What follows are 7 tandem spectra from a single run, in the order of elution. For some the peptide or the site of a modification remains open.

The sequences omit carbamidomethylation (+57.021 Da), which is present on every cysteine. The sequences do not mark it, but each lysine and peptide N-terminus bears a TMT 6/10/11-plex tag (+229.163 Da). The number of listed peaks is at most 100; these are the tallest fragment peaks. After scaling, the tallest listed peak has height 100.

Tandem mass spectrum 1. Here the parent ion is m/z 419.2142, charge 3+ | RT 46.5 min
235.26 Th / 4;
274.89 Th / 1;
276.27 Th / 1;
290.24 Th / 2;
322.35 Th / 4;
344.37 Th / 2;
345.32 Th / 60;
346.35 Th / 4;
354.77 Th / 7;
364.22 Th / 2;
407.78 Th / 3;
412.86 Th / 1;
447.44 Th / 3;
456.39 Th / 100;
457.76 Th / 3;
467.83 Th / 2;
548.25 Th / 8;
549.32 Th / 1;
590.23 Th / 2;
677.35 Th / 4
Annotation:
- y(2)+, 322.35
- y(4)+, 548.25
- y(5)+, 677.35
- y(6)++, 407.78
- y(7)++, 456.39
- b(1)+, 345.32
- b(3)++, 290.24
- b(4)++, 354.77
- b(6)++, 467.83
- y(7)-H2O++, 447.44
- y(4)+ 13C, 549.32
Hits:
#1 DPHQ(deam)PEFR, confident
Matched intensity: 90%
Precursor neutral mass: 1254.621 Da
Order taken from the database: P5-E6, F7-R8

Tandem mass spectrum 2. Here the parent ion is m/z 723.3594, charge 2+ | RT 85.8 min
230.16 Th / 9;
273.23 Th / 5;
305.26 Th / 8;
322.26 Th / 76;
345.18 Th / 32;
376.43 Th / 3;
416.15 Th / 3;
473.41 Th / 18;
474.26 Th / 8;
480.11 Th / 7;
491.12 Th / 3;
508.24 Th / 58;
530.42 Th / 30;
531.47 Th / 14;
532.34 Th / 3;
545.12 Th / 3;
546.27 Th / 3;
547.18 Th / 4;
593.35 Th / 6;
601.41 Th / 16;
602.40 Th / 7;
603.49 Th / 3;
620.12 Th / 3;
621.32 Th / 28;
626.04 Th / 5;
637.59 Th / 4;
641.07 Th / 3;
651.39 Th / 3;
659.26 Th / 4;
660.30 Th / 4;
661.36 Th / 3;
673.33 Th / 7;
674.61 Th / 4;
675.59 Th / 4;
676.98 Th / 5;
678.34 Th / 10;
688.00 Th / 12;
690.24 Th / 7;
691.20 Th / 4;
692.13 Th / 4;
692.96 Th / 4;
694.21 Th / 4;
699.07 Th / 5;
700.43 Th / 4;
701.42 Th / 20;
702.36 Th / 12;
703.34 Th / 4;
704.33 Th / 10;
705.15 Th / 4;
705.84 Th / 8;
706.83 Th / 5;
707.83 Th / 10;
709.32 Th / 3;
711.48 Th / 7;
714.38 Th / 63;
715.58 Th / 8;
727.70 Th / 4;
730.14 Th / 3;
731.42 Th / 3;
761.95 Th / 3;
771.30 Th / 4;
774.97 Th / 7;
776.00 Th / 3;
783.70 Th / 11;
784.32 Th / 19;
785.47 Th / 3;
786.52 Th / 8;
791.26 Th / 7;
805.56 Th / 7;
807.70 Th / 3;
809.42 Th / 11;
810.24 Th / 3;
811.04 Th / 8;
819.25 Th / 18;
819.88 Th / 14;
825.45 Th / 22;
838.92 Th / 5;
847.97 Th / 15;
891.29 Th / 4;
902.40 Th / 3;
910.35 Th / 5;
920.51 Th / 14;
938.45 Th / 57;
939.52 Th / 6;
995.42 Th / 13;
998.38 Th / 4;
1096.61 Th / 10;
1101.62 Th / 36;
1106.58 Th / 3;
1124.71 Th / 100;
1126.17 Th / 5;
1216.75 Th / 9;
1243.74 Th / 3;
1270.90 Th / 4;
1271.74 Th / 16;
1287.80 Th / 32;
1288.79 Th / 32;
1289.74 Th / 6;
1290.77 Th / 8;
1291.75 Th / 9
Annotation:
- y(2)+, 322.26
- y(7)+, 825.45
- y(8)+, 938.45
- y(9)+, 1101.62
- b(1)+, 345.18
- b(3)+, 621.32
- b(5)+, 809.42
- b(7)+, 995.42
- b(8)+, 1124.71
- b(9)+, 1271.74
- b(4)-H2O+, 704.33
- b(8)-H2O+, 1106.58
- a(3)+, 593.35
- y(4)+ or b(2)+, 508.24
- b(6)-H2O+ or y(8)-H2O+, 920.51
- p-H2O++, 714.38
- b(4)-H2O+ 13C, 705.15
- b(5)+ 13C, 810.24
- y(8)+ 13C, 939.52
Hits:
#1 DYLTSQ(deam)GEFR, confident
Matched intensity: 48%
Precursor neutral mass: 1444.704 Da
Order taken from the database: T4-S5, Q6-G7

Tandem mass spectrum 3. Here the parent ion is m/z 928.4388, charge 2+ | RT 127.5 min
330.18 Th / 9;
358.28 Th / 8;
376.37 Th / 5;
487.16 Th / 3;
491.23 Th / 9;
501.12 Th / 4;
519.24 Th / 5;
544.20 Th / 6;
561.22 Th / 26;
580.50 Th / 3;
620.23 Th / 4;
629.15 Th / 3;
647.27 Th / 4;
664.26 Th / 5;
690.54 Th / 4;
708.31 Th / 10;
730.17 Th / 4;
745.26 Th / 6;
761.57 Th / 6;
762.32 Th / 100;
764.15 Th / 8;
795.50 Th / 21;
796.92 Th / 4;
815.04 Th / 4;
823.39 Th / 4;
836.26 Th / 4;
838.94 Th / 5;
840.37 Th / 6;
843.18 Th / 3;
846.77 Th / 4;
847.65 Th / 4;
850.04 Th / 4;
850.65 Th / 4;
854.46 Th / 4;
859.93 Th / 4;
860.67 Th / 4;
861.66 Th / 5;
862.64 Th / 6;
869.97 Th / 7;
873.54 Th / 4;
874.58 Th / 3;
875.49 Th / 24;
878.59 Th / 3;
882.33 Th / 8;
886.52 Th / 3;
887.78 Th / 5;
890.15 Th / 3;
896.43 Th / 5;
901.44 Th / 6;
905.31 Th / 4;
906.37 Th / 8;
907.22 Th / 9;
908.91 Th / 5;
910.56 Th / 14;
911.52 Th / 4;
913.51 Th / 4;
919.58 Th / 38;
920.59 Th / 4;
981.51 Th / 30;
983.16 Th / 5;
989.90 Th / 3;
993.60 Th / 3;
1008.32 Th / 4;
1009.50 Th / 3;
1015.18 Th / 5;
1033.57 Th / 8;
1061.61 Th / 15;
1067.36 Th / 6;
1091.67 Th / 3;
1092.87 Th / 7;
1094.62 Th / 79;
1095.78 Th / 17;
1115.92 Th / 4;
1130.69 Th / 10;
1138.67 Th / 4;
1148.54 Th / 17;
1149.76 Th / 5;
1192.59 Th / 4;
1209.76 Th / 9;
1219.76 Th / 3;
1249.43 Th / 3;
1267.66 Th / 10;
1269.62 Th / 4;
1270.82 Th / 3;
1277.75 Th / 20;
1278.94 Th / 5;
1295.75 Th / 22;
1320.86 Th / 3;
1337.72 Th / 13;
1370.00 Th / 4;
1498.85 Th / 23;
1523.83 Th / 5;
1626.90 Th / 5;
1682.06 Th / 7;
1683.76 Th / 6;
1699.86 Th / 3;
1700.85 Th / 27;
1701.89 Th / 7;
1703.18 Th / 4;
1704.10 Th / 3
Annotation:
- y(5)+, 561.22
- y(6)+, 708.31
- y(7)+, 795.50
- y(8)+, 981.51
- y(9)+, 1094.62
- y(10)+, 1209.76
- y(11)+, 1337.72
- b(2)+, 519.24
- b(3)+, 647.27
- b(4)+, 762.32
- b(5)+, 875.49
- b(6)+, 1061.61
- b(7)+, 1148.54
- b(8)+, 1295.75
- b(10)+, 1523.83
- y(6)-H2O+, 690.54
- y(10)-NH3+, 1192.59
- b(4)-NH3+, 745.26
- b(7)-H2O+, 1130.69
- b(8)-H2O+, 1277.75
- a(2)+, 491.23
- a(6)+, 1033.57
- a(8)+, 1267.66
- p-H2O++, 919.58
- y(9)+ 13C, 1095.78
- b(8)-H2O+ 13C, 1278.94
Hits:
#1 Q(deam)CQDIWSFPMTGR, leaning
#2 QCQ(deam)DIWSFPMTGR, doubtful
Too few site-determining ions to place the modification firmly.
Precursor neutral mass: 1854.863 Da

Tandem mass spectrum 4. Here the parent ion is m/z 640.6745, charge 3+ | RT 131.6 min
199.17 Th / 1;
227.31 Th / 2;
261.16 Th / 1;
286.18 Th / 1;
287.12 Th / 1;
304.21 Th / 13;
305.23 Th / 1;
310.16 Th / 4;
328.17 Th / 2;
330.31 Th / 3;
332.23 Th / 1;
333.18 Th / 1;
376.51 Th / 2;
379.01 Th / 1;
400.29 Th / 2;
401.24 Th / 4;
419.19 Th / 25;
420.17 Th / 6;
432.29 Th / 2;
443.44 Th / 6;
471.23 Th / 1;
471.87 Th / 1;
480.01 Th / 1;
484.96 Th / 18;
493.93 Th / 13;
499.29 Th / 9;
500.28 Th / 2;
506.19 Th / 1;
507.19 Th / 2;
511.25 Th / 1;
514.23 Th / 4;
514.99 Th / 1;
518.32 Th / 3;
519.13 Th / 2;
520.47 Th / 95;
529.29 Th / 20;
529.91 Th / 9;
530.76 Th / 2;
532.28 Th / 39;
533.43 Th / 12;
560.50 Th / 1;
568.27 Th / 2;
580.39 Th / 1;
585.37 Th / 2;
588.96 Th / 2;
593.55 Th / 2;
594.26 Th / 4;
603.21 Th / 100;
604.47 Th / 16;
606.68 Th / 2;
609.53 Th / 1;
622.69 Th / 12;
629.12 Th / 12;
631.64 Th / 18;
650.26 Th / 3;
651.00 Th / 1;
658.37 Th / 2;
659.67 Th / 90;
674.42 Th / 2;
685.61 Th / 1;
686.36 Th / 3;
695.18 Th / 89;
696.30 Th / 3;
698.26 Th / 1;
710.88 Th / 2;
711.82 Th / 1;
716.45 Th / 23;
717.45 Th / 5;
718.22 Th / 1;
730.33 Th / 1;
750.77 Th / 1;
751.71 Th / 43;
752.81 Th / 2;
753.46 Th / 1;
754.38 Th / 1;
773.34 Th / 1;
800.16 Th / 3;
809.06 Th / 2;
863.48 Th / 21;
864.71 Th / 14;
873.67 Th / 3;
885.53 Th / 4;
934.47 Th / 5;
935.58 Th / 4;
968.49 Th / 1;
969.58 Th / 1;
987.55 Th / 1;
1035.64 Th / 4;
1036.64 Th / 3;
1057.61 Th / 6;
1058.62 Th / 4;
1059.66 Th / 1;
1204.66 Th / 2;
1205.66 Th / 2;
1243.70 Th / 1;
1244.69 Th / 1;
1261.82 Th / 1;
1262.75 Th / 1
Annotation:
- y(2)+, 304.21
- y(3)+, 419.19
- y(4)+, 532.28
- y(6)+, 716.45
- y(7)+, 863.48
- y(7)++, 432.29
- y(8)+, 934.47
- y(9)+, 1035.64
- y(9)++, 518.32
- y(11)++, 631.64
- b(2)+, 400.29
- b(3)+, 499.29
- b(6)+, 885.53
- b(7)++, 493.93
- b(8)+, 1057.61
- b(8)++, 529.29
- b(9)+, 1204.66
- b(10)++, 659.67
- b(11)++, 695.18
- b(12)++, 751.71
- b(14)++, 873.67
- y(3)-H2O+, 401.24
- y(4)-H2O+, 514.23
- y(5)-H2O+, 585.37
- b(7)-H2O++, 484.96
- b(8)-H2O++, 520.47
- y(5)+ or b(9)++, 603.21
- y(3)+ 13C, 420.17
- b(3)+ 13C, 500.28
- y(4)+ 13C, 533.43
- y(6)+ 13C, 717.45
- y(8)+ 13C, 935.58
- y(9)+ 13C, 1036.64
- b(8)+ 13C, 1058.62
- b(9)+ 13C, 1205.66
Hits:
#1 GLVCPETAFLAIDER, confident
Matched intensity: 81%
Precursor neutral mass: 1919.002 Da
Order taken from the database: G1-L2, P5-E6

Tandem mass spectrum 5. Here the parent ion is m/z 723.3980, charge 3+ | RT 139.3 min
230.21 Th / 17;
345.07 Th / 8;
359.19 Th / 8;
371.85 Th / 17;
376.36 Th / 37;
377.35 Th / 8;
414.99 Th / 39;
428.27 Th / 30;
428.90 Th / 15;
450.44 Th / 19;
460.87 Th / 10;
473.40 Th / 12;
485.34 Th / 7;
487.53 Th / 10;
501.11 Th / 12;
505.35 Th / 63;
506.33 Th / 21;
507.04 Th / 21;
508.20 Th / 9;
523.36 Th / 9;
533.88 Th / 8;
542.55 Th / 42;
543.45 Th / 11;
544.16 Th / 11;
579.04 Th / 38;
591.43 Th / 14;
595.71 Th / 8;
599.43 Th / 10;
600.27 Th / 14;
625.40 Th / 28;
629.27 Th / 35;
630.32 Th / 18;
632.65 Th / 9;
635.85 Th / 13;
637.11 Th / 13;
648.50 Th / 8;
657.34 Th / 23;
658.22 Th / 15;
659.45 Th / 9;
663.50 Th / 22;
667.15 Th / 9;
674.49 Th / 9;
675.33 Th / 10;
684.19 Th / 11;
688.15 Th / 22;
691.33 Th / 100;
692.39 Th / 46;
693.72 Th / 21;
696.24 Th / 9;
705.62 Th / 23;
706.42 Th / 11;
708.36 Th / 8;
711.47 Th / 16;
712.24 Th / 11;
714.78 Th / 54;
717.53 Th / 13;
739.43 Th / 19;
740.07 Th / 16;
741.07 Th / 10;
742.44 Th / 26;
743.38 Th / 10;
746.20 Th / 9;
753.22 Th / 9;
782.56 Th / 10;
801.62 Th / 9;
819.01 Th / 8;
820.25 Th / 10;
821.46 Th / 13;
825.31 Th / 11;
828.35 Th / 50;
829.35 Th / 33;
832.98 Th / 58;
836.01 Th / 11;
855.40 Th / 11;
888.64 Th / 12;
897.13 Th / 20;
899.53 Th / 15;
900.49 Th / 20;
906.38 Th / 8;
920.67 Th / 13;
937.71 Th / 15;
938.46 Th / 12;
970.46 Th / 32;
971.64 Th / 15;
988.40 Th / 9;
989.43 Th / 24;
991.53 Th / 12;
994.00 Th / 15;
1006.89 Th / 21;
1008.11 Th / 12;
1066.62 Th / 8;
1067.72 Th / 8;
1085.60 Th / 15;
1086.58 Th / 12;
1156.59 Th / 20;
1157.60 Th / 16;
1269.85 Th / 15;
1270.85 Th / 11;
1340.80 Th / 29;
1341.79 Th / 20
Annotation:
- y(1)+, 376.36
- y(2)+, 505.35
- y(3)+, 691.33
- y(4)+, 828.35
- y(4)++, 414.99
- y(5)+, 899.53
- y(7)++, 542.55
- y(9)++, 657.34
- b(1)+, 359.19
- b(3)+, 501.11
- b(4)+, 629.27
- b(5)+, 742.44
- b(6)+, 855.40
- b(7)+, 970.46
- b(8)+, 1085.60
- b(9)+, 1156.59
- b(9)++, 579.04
- b(11)+, 1340.80
- b(12)++, 739.43
- y(7)-NH3+, 1066.62
- p-H2O+++, 717.53
- y(1)+ 13C, 377.35
- y(2)+ 13C, 506.33
- b(4)+ 13C, 630.32
- y(3)+ 13C, 692.39
- b(5)+ 13C, 743.38
- y(4)+ 13C, 829.35
- b(7)+ 13C, 971.64
- b(8)+ 13C, 1086.58
- b(9)+ 13C, 1157.60
- b(11)+ 13C, 1341.79
Hits:
#1 EAAQLLDDALAHWEK, confident
Matched intensity: 46%
Precursor neutral mass: 2167.172 Da
Order taken from the database: none

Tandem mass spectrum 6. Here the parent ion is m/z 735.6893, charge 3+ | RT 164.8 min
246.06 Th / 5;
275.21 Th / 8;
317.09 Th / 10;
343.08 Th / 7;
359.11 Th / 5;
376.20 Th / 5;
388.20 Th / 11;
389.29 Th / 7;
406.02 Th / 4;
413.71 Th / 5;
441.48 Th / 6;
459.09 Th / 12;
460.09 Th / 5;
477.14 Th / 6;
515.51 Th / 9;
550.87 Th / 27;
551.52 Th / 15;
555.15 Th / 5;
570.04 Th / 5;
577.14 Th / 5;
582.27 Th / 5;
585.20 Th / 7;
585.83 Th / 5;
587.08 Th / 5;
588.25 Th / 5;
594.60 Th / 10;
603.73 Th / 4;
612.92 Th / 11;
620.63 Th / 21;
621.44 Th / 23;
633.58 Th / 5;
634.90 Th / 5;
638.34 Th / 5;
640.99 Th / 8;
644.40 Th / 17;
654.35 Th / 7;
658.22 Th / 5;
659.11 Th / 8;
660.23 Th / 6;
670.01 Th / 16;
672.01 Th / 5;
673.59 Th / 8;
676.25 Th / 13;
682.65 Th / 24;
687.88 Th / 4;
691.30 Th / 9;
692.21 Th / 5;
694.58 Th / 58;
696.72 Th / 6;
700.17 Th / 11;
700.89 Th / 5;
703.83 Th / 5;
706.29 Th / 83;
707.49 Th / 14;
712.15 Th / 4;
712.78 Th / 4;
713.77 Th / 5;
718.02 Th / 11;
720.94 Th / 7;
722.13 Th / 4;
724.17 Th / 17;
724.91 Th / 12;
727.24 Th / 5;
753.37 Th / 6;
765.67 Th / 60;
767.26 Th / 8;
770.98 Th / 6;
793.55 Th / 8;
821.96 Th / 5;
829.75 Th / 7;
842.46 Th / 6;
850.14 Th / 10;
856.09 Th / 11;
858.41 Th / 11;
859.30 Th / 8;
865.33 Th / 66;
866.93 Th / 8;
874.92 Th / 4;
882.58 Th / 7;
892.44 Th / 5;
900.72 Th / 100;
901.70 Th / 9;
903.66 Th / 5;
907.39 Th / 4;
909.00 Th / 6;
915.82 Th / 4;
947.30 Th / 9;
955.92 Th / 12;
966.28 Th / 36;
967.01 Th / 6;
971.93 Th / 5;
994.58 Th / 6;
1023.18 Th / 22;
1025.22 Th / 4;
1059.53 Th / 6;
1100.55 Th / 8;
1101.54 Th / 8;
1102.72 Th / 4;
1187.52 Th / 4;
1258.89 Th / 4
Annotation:
- y(3)+, 275.21
- y(5)+, 477.14
- y(7)+, 676.25
- y(10)+, 947.30
- b(4)+, 654.35
- b(5)+, 753.37
- b(6)+, 882.58
- b(7)++, 515.51
- b(8)+, 1100.55
- b(9)+, 1187.52
- b(11)++, 694.58
- b(13)++, 765.67
- b(15)++, 865.33
- b(16)++, 900.72
- b(17)++, 966.28
- b(18)++, 1023.18
- y(4)-H2O+, 388.20
- b(15)-H2O++, 856.09
Hits:
#1 GFGYVEFASAEAAQAAMNAA, fairly confident
Matched intensity: 38%
Precursor neutral mass: 2204.046 Da
Order taken from the database: G1-Y4, Q14-A15

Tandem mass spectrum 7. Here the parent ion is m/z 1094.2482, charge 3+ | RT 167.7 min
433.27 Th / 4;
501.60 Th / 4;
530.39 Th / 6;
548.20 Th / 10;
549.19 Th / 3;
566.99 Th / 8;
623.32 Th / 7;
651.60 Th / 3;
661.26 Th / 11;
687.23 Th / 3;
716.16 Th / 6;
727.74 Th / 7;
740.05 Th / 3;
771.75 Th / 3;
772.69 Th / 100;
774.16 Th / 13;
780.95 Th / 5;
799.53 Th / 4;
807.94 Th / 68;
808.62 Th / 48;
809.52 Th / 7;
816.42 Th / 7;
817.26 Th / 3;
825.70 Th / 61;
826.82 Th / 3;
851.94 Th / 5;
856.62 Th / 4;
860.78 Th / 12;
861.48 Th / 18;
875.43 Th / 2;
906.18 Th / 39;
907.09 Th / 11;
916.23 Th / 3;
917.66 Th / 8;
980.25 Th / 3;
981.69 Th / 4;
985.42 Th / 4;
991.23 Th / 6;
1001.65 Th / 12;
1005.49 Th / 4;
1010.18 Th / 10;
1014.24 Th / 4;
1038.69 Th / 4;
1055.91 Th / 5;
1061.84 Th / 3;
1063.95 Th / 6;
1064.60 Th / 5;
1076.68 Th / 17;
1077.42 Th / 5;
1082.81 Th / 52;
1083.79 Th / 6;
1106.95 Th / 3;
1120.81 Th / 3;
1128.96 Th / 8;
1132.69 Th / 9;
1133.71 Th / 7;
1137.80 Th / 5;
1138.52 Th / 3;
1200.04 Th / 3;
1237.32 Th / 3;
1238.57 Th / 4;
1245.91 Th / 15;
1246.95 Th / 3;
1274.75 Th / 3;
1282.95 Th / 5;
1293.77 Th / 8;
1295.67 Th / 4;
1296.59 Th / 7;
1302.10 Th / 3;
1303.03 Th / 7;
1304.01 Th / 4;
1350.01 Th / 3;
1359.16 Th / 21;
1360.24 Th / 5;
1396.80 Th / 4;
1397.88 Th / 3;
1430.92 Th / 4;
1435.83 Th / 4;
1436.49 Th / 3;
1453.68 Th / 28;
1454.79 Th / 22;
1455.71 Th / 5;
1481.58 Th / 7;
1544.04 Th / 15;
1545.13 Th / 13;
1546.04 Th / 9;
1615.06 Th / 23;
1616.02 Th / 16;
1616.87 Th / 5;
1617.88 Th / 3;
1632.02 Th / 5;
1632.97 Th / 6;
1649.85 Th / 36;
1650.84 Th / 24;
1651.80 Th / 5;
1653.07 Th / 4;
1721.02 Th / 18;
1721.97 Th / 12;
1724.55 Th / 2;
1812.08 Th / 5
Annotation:
- y(3)+, 433.27
- y(4)+, 548.20
- y(5)+, 661.26
- y(7)+, 875.43
- y(10)+, 1238.57
- y(11)+, 1295.67
- y(12)+, 1396.80
- y(13)+, 1453.68
- y(15)+, 1649.85
- y(15)++, 825.70
- y(16)+, 1721.02
- y(16)++, 860.78
- y(17)++, 917.66
- y(18)++, 981.69
- y(19)++, 1010.18
- b(8)+, 1001.65
- y(6)+ or b(6)+, 774.16
- y(4)+ 13C, 549.19
- y(12)+ 13C, 1397.88
- y(13)+ 13C, 1454.79
- y(15)+ 13C, 1650.84
- y(16)+ 13C, 1721.97
Hits:
#1 LTGVSSNIM(ox)LGQIAPVGTGTFDTLLDEER picked at isotope +1, doubtful
#2 LTGVSSN(deam)IM(ox)LGQIAPVGTGTFDTLLDEER, doubtful
#3 LTGVSSNIM(ox)LGQ(deam)IAPVGTGTFDTLLDEER, doubtful
#4 LTGVSSNIMLGQIAP(ox)VGTGTFDTLLDEER picked at isotope +1, doubtful
Precursor neutral mass: 3279.723 Da (M+1 peak)

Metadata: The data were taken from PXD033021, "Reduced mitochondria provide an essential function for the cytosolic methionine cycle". Material from Paratrimastix pyriformis was analysed. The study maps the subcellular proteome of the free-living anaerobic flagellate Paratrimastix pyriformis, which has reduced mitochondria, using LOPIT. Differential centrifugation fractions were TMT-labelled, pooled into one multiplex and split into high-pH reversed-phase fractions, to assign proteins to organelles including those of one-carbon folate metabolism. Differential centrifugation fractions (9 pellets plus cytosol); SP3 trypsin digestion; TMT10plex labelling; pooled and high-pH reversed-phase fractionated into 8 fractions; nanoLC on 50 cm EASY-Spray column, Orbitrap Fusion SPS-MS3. The sample: material: cells; tmt channels: differential centrifugation subcellular fractions (LOPIT). Protease for the digest: trypsin. The measurements used Orbitrap Fusion as the mass spectrometer and CID for fragmentation. Expect fragment mass errors of up to 0.5 m/z.